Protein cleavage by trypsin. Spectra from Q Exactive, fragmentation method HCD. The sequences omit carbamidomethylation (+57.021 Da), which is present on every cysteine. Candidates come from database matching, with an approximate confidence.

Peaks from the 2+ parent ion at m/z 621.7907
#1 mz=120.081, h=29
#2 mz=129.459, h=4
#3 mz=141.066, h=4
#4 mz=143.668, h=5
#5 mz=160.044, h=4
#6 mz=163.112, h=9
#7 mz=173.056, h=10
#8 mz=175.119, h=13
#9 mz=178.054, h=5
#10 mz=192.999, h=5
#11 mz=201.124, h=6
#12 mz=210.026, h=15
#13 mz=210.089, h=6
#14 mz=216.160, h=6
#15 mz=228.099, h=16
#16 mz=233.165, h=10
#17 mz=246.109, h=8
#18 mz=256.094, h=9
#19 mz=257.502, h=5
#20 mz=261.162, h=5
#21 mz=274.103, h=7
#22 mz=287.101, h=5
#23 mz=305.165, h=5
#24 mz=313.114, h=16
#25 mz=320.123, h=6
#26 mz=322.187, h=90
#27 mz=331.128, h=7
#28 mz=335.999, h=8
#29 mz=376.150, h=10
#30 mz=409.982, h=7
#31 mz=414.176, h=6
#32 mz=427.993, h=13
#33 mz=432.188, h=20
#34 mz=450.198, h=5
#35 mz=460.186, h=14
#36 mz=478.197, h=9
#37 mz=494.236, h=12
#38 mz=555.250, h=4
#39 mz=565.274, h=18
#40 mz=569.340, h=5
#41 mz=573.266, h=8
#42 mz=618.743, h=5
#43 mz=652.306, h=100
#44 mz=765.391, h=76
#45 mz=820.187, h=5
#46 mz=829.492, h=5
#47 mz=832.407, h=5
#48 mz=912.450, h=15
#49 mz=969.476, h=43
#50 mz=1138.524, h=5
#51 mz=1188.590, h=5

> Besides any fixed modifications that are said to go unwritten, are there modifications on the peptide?
No reportable modification.

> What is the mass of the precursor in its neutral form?
1241.567 Da, from (m/z − 1.00728) × 2.

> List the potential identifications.
DGTGFISAGDFR
Confidence: high
Lower-ranked matches: nothing close

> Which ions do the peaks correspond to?
y1+ 175.119 | y2+ 322.187 | y4+ 494.236 | y5+ 565.274 | y6+ 652.306 | y7+ 765.391 | y8+ 912.450 | y9+ 969.476 | b2+ 173.056 | b3+ 274.103 | b4+ 331.128 | b5+ 478.197 | y2-NH3+ 305.165 | b3-H2O+ 256.094 | b4-H2O+ 313.114 | b5-H2O+ 460.186 | b6-H2O+ 573.266 | a3+ 246.109 | a5+ 450.198 | int. IS 201.124 | int. FI-CO 233.165 | int. FI 261.162 | int. GDF 320.123 | immonium F 120.081

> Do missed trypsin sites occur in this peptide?
None present.

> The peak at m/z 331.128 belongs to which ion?
That's b4+ at m/z 331.128, in other words the first 4 residues (DGTG), charge 1+.

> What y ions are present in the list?
y1, y2, y4, y5, y6, y7, y8 and y9.